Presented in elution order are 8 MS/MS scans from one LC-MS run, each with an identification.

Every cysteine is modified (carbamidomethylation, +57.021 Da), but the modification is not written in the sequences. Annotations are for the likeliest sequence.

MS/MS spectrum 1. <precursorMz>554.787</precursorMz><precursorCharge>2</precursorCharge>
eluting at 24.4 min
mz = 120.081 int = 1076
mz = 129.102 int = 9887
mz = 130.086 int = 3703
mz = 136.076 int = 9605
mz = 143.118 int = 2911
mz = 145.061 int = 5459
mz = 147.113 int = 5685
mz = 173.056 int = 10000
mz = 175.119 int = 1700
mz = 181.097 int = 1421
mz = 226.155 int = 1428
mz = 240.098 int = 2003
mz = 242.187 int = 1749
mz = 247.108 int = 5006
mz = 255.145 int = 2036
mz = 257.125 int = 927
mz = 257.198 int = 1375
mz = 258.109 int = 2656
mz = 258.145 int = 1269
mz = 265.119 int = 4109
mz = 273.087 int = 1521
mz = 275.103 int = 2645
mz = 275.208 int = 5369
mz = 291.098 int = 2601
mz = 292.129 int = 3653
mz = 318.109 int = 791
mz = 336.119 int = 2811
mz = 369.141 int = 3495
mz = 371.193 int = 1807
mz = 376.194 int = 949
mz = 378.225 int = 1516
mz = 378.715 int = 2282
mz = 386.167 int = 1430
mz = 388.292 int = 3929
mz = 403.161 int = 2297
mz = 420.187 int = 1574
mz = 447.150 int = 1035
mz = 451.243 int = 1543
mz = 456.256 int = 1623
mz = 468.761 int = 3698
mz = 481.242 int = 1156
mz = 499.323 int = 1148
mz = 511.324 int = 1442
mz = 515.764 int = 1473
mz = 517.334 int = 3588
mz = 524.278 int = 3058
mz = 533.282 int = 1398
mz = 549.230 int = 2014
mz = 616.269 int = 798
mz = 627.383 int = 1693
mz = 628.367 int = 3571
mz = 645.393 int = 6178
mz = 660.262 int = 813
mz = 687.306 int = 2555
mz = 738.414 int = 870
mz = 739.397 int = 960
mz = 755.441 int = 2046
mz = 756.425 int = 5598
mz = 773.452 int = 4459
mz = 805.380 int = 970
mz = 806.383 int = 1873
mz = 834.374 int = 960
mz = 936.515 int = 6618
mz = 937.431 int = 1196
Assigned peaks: 147.113 -> y1; 275.208 -> y2; 388.292 -> y3; 517.334 -> y4; 645.393 -> y5; 773.452 -> y6; 936.515 -> y7; 468.761 -> y7^2; 173.056 -> b1; 336.119 -> b2; 129.102 -> y1-H2O; 130.086 -> y1-NH3; 257.198 -> y2-H2O; 499.323 -> y4-H2O; 627.383 -> y5-H2O; 628.367 -> y5-NH3; 755.441 -> y6-H2O; 756.425 -> y6-NH3; 378.225 -> y6-H2O^2; 378.715 -> y6-NH3^2; 318.109 -> b2-H2O; 447.150 -> b3-NH3; 145.061 -> a1; 240.098 -> int QE-H2O; 242.187 -> int LK; 257.125 -> int QQ; 258.109 -> int QE; 292.129 -> int YQ; 371.193 -> int QEL; 386.167 -> int QQE; 420.187 -> int YQQ; 549.230 -> int YQQE; 136.076 -> imm Y
Call: (carb)-EYQQELKK
Conf.: 99%

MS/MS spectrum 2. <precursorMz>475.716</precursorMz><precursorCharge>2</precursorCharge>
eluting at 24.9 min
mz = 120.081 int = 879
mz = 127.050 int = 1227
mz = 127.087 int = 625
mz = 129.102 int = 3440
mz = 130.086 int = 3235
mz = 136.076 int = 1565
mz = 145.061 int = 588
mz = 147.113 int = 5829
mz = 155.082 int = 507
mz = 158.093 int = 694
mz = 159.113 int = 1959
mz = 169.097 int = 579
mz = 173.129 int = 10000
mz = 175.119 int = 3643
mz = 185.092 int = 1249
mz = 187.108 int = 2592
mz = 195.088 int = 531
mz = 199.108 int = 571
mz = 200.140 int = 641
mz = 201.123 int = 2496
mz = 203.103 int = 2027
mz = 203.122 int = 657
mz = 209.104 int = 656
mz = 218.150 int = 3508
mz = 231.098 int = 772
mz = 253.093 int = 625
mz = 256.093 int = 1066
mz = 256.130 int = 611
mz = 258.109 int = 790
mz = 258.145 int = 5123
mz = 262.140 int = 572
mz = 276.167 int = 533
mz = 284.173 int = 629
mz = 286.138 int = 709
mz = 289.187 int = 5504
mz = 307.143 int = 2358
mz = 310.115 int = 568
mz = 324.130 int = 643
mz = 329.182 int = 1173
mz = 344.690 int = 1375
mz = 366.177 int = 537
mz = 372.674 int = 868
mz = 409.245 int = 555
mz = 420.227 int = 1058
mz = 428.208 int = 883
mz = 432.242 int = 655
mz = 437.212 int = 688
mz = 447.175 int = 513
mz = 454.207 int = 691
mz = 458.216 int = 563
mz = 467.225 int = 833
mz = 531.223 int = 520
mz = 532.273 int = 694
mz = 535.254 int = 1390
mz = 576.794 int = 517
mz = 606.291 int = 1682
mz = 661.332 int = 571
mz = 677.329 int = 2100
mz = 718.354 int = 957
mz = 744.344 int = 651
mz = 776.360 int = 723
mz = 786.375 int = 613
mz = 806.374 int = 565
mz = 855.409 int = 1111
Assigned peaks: 147.113 -> y1; 307.143 -> y2; 420.227 -> y3; 535.254 -> y4; 606.291 -> y5; 677.329 -> y6; 806.374 -> y7; 145.061 -> b1; 129.102 -> y1-H2O; 130.086 -> y1-NH3; 256.093 -> b2-H2O; 258.109 -> int AAD
Call: (carb)-TEAADLCK
Conf.: 99%

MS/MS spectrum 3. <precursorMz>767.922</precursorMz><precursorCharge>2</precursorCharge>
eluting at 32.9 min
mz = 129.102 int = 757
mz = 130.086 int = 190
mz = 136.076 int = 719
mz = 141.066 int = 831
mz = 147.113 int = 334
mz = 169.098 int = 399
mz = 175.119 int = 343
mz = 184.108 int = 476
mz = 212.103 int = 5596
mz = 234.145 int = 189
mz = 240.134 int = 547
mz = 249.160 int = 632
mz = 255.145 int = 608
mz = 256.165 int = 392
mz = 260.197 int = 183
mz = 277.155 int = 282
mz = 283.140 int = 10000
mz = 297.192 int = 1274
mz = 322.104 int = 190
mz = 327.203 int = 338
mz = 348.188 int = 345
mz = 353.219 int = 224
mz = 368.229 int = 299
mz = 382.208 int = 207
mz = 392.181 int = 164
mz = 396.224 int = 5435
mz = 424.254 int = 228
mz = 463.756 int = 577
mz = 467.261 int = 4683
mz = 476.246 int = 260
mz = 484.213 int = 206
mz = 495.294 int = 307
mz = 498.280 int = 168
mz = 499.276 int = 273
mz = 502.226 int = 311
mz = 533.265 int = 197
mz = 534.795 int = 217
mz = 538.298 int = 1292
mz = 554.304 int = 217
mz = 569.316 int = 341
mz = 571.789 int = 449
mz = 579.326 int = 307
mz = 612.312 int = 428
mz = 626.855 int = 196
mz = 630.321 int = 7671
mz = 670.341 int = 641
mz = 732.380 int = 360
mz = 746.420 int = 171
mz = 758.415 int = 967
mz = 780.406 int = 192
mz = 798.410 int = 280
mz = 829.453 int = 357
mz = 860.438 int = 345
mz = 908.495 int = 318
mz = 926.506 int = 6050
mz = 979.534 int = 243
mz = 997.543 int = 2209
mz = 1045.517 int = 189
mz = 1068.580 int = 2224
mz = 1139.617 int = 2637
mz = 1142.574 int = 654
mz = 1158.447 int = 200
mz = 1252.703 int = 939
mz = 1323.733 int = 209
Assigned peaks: 147.113 -> y1; 234.145 -> y2; 348.188 -> y4; 476.246 -> y6; 533.265 -> y7; 630.321 -> y8; 758.415 -> y9; 829.453 -> y10; 926.506 -> y11; 463.756 -> y11^2; 997.543 -> y12; 499.276 -> y12^2; 1068.580 -> y13; 534.795 -> y13^2; 1139.617 -> y14; 1252.703 -> y15; 626.855 -> y15^2; 1323.733 -> y16; 141.066 -> b1; 212.103 -> b2; 283.140 -> b3; 396.224 -> b4; 467.261 -> b5; 538.298 -> b6; 129.102 -> y1-H2O; 130.086 -> y1-NH3; 612.312 -> y8-H2O; 908.495 -> y11-H2O; 979.534 -> y12-H2O; 184.108 -> a2; 255.145 -> a3; 368.229 -> a4; 169.098 -> int AP; 240.134 -> int AAP; 256.165 -> int AAL; 297.192 -> int PAK; 327.203 -> int AALA
Call: (carb)-PAALAAAPAKPGGAGGSK
Conf.: 99%

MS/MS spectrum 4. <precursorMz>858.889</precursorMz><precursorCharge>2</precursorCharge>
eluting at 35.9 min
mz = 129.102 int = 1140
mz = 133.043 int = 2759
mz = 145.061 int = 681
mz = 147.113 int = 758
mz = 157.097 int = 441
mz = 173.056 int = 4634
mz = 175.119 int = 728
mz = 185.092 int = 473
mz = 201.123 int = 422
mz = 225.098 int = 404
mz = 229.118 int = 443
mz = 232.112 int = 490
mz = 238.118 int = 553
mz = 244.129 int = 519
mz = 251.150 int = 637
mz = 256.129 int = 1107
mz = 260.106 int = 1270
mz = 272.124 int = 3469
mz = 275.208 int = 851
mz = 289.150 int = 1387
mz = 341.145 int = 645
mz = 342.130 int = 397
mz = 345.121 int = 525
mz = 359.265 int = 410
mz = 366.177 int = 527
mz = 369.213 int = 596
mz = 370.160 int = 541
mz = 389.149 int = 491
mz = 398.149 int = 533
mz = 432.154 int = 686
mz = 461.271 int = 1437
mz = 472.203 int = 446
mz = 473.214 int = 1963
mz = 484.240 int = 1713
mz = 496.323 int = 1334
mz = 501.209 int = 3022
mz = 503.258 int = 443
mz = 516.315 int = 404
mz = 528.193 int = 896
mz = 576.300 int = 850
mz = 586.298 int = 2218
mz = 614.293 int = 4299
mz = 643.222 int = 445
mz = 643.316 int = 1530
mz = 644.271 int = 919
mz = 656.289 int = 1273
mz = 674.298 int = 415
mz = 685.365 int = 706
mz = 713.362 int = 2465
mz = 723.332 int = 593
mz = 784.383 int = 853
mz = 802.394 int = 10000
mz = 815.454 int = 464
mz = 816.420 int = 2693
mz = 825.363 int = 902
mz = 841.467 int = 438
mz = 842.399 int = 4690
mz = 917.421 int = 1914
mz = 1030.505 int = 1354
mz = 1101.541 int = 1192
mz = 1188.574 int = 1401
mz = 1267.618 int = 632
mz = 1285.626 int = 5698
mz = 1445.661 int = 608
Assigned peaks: 147.113 -> y1; 275.208 -> y2; 461.271 -> y4; 576.300 -> y5; 802.394 -> y7; 917.421 -> y8; 1030.505 -> y9; 1101.541 -> y10; 1188.574 -> y11; 1285.626 -> y12; 643.316 -> y12^2; 1445.661 -> y13; 723.332 -> y13^2; 173.056 -> b1; 272.124 -> b2; 432.154 -> b3; 129.102 -> y1-H2O; 784.383 -> y7-H2O; 1267.618 -> y12-H2O; 145.061 -> a1; 244.129 -> a2; 157.097 -> int PS-CO; 185.092 -> int PS; 201.123 -> int ID-CO; 229.118 -> int ID; 232.112 -> int VC-CO; 238.118 -> int PSA-H2O; 256.129 -> int PSA; 260.106 -> int VC; 342.130 -> int DPE; 345.121 -> int CPS; 369.213 -> int PSAI; 484.240 -> int PSAID; 528.193 -> int PEDGE; 656.289 -> int PEDGEK; 133.043 -> imm C(cam)
Call: (carb)-EVCPSAIDPEDGEKK
Conf.: 99%

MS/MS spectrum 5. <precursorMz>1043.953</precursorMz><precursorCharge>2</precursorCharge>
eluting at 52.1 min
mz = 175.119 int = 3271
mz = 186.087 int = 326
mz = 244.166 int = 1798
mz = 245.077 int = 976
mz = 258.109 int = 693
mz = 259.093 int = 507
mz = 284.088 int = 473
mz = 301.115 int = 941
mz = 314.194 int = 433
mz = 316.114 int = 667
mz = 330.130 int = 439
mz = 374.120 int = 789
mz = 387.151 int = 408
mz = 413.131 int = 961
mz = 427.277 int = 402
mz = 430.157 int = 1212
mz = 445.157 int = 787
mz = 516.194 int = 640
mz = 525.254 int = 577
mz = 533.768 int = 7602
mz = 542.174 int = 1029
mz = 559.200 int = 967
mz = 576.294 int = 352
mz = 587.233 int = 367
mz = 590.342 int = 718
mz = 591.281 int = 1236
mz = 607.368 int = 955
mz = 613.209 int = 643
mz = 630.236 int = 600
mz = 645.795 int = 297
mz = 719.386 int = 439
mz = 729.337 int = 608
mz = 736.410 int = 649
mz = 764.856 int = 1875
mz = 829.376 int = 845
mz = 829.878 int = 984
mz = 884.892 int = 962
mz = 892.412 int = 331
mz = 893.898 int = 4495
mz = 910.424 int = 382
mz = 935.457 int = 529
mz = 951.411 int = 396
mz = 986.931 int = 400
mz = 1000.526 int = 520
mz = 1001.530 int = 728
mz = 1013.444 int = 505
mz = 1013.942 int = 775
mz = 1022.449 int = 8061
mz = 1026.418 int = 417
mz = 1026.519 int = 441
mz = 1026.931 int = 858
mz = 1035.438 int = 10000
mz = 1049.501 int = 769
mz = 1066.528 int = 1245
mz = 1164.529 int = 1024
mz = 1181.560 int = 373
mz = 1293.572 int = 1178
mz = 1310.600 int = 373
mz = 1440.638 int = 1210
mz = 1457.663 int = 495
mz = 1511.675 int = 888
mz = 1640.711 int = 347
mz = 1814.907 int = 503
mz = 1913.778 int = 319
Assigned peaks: 175.119 -> y1; 607.368 -> y4; 736.410 -> y5; 1066.528 -> y8; 533.768 -> y8^2; 1181.560 -> y9; 591.281 -> y9^2; 1310.600 -> y10; 1457.663 -> y11; 729.337 -> y11^2; 764.856 -> y12^2; 829.376 -> y13^2; 893.898 -> y14^2; 951.411 -> y15^2; 986.931 -> y16^2; 186.087 -> b2; 301.115 -> b3; 430.157 -> b4; 559.200 -> b5; 630.236 -> b6; 314.194 -> y2-NH3; 427.277 -> y3-NH3; 590.342 -> y4-NH3; 719.386 -> y5-NH3; 935.457 -> y7-NH3; 1049.501 -> y8-NH3; 525.254 -> y8-NH3^2; 1164.529 -> y9-NH3; 1293.572 -> y10-NH3; 1440.638 -> y11-NH3; 1511.675 -> y12-NH3; 1640.711 -> y13-NH3; 884.892 -> y14-H2O^2; 1035.438 -> prec-NH3^2; 245.077 -> int DE; 259.093 -> int EE; 316.114 -> int ADE; 330.130 -> int EEA; 374.120 -> int DEE; 445.157 -> int ADEE; 829.878 -> y13^2 13C
Call: (carb)-AADEEAFEDNSEEYIRR
Conf.: 99%

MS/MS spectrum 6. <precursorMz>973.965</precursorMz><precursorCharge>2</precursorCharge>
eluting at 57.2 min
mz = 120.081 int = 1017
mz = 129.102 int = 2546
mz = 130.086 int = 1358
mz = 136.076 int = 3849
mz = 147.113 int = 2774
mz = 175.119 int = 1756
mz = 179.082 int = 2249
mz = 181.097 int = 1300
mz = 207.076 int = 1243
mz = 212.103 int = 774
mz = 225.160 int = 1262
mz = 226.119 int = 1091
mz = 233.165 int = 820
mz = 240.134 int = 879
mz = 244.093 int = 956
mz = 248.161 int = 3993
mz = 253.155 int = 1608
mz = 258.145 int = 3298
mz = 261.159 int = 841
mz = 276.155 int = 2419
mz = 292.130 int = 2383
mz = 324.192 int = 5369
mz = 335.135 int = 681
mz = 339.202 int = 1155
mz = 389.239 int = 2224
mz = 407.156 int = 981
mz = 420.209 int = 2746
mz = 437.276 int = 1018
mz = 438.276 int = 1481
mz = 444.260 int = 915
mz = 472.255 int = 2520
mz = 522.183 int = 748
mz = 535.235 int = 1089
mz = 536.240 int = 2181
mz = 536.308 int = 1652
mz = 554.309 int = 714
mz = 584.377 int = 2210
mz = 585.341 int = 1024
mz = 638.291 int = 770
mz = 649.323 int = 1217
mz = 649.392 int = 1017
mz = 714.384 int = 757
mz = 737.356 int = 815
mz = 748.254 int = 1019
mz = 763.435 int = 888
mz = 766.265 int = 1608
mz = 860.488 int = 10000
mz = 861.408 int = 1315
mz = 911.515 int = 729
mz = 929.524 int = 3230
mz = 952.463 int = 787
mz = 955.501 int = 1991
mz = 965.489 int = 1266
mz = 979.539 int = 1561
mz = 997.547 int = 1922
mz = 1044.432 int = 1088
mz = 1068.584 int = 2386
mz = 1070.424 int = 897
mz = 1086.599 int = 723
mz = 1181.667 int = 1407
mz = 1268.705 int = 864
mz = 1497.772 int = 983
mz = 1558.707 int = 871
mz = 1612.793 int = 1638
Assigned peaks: 147.113 -> y1; 276.155 -> y2; 389.239 -> y3; 536.308 -> y4; 649.392 -> y5; 763.435 -> y6; 860.488 -> y7; 997.547 -> y8; 1068.584 -> y9; 1181.667 -> y10; 1268.705 -> y11; 1497.772 -> y13; 1612.793 -> y14; 207.076 -> b1; 335.135 -> b2; 766.265 -> b6; 129.102 -> y1-H2O; 130.086 -> y1-NH3; 258.145 -> y2-H2O; 979.539 -> y8-H2O; 748.254 -> b6-H2O; 1070.424 -> b9-NH3; 179.082 -> a1; 212.103 -> int PN; 233.165 -> int LF-CO; 244.093 -> int QD; 261.159 -> int LF; 472.255 -> int PNLF; 585.341 -> int PNLFI; 714.384 -> int PNLFIE; 120.081 -> imm F; 136.076 -> imm Y
Call: (carb)-YQDDNSLAHPNLFIEK
Conf.: 99%

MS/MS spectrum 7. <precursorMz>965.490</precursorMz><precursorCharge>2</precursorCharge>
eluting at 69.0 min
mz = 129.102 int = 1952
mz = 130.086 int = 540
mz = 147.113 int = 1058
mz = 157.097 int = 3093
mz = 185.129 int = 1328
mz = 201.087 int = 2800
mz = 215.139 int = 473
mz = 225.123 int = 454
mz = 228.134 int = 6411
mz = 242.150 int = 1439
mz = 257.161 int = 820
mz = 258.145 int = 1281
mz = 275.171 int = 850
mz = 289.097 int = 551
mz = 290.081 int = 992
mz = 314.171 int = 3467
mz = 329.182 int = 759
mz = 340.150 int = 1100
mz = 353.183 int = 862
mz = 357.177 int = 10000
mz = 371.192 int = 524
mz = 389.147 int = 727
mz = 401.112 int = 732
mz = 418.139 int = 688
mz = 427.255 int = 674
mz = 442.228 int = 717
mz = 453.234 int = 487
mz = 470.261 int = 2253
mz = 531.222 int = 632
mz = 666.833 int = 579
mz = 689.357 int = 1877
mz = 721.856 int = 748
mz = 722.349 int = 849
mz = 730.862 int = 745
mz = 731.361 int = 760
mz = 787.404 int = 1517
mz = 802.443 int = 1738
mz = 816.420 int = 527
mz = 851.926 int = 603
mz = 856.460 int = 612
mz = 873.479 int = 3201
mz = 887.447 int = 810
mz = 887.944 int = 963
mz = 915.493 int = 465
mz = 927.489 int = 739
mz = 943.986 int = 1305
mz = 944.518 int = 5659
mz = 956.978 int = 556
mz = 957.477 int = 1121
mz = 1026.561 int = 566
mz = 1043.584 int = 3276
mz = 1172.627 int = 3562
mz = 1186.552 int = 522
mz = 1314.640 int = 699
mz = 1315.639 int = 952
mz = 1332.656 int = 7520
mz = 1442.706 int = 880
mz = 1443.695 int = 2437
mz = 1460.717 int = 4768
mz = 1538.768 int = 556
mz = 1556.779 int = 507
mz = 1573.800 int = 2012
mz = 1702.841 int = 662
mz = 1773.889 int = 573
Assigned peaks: 147.113 -> y1; 275.171 -> y2; 689.357 -> y5; 802.443 -> y6; 873.479 -> y7; 944.518 -> y8; 1043.584 -> y9; 1172.627 -> y10; 1332.656 -> y11; 666.833 -> y11^2; 1460.717 -> y12; 730.862 -> y12^2; 1573.800 -> y13; 787.404 -> y13^2; 1702.841 -> y14; 851.926 -> y14^2; 1773.889 -> y15; 887.447 -> y15^2; 157.097 -> b1; 228.134 -> b2; 357.177 -> b3; 470.261 -> b4; 130.086 -> y1-NH3; 257.161 -> y2-H2O; 258.145 -> y2-NH3; 856.460 -> y7-NH3; 927.489 -> y8-NH3; 1026.561 -> y9-NH3; 1314.640 -> y11-H2O; 1315.639 -> y11-NH3; 1442.706 -> y12-H2O; 1443.695 -> y12-NH3; 721.856 -> y12-H2O^2; 722.349 -> y12-NH3^2; 1556.779 -> y13-NH3; 129.102 -> a1; 329.182 -> a3; 956.978 -> prec-NH3^2; 185.129 -> int AL; 201.087 -> int AE; 242.150 -> int LQ; 289.097 -> int QC; 290.081 -> int CE; 314.171 -> int AEL; 353.183 -> int ELQ-H2O; 371.192 -> int ELQ; 389.147 -> int CEV; 418.139 -> int QCE; 442.228 -> int AELQ; 531.222 -> int ELQC; 731.361 -> y12^2 13C; 887.944 -> y15^2 13C; 957.477 -> prec-NH3^2 13C
Call: (carb)-LAELQCEVAALREEQK
Conf.: 99%

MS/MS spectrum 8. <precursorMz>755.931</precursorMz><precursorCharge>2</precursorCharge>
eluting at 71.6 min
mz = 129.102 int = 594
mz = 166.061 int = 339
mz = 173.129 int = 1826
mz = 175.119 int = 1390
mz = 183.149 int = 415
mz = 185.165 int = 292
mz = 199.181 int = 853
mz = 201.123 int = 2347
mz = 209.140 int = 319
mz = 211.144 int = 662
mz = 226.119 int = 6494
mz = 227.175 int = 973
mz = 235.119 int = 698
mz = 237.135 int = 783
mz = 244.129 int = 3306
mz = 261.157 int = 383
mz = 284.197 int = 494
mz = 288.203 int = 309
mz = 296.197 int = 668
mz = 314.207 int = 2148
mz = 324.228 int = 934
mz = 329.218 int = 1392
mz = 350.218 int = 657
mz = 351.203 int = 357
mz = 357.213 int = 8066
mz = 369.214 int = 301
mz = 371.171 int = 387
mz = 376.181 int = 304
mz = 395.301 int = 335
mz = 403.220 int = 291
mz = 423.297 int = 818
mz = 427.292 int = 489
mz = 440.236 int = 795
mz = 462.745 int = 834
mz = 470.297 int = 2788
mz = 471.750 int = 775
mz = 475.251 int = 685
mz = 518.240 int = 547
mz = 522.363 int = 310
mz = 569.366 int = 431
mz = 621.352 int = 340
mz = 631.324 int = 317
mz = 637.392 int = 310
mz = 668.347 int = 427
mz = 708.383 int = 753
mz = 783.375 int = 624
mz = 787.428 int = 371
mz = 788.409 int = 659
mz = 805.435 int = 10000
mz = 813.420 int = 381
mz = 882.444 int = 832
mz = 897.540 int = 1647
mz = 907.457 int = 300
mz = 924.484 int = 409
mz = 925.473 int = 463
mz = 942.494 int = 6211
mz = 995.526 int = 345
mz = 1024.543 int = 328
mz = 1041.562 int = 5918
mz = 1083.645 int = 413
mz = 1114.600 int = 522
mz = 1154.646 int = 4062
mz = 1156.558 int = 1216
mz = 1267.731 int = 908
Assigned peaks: 175.119 -> y1; 288.203 -> y2; 621.352 -> y4; 708.383 -> y5; 805.435 -> y6; 403.220 -> y6^2; 942.494 -> y7; 471.750 -> y7^2; 1041.562 -> y8; 1154.646 -> y9; 1267.731 -> y10; 244.129 -> b2; 357.213 -> b3; 470.297 -> b4; 569.366 -> b5; 787.428 -> y6-H2O; 788.409 -> y6-NH3; 924.484 -> y7-H2O; 925.473 -> y7-NH3; 462.745 -> y7-H2O^2; 1024.543 -> y8-NH3; 226.119 -> b2-H2O; 329.218 -> a3; 199.181 -> int LI-CO; 209.140 -> int VH-CO; 227.175 -> int LI; 235.119 -> int HP; 237.135 -> int VH; 350.218 -> int IVH; 371.171 -> int PSW; 518.240 -> int PSWF; 631.324 -> int PSWFI
Call: (carb)-SLIIVHPSWFIR
Conf.: 99%

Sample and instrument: The material is from Homo sapiens. Sample details: clinical group: histologically normal; time: adult; material: CD4+ T cells; extract: basic reversed-phase peptide fractionation; method: basic reversed-phase fractionation, LTQ Orbitrap Elite; fraction: 04. The proteins were cleaved with trypsin. Method used for fragmentation: HCD.